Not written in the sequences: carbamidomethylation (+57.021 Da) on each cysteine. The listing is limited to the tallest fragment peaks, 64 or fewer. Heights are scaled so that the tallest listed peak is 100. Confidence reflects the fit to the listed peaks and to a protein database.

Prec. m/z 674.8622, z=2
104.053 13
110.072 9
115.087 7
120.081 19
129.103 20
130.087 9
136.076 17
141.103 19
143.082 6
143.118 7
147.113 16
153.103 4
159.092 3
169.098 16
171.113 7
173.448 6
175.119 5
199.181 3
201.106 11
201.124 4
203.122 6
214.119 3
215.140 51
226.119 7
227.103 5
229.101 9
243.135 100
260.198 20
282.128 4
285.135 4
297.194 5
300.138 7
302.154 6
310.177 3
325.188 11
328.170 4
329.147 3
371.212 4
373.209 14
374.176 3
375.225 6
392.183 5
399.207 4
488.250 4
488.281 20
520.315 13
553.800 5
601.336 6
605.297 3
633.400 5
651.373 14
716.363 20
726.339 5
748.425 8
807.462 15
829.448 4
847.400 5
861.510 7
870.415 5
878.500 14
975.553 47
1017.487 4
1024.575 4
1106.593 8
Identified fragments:
- y1 +K, 147.113
- y2 +I, 260.198
- y3 +D, 375.225
- y5 +YI, 651.373
- y7 +GV, 807.462
- y8 +A, 878.500
- y9 +P, 975.553
- y9^2, 488.281
- y10 +M, 1106.593
- y10^2, 553.800
- b2 +IE, 243.135
- b3 +M, 374.176
- y1-H2O, 129.103
- y1-NH3, 130.087
- a2, 215.140
- internal PA-CO, 141.103
- internal PA, 169.098
- internal MP-CO, 201.106
- internal PAG, 226.119
- internal MP, 229.101
- internal MPA, 300.138
- internal PAGV, 325.188
- internal YID, 392.183
- internal PAGVY, 488.250
- internal PAGVYI, 601.336
- imm. M, 104.053
- imm. Y, 136.076
Putative peptide: IEMPAGVYIDIK (prob. 50%) / LEMPAGVYIDIK (prob. 50%)
Leucine and isoleucine cannot be told apart here.
Observed mass: 1347.710 Da

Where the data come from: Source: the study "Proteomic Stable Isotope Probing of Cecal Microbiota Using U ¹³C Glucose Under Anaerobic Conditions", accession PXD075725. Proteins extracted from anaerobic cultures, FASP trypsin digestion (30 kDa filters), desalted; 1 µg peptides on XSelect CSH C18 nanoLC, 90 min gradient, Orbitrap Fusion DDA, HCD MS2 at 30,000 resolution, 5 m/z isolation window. The sample: organism: mouse cecal microbiota; treatment: 100% U-13C glucose labelling; medium: deoxygenated M9 medium with 0.3 g/L sodium thioglycolate; setting: anaerobic incubation. Enzymatic digestion was performed using trypsin. The instrument was Orbitrap Fusion Lumos, and the fragmentation method was HCD.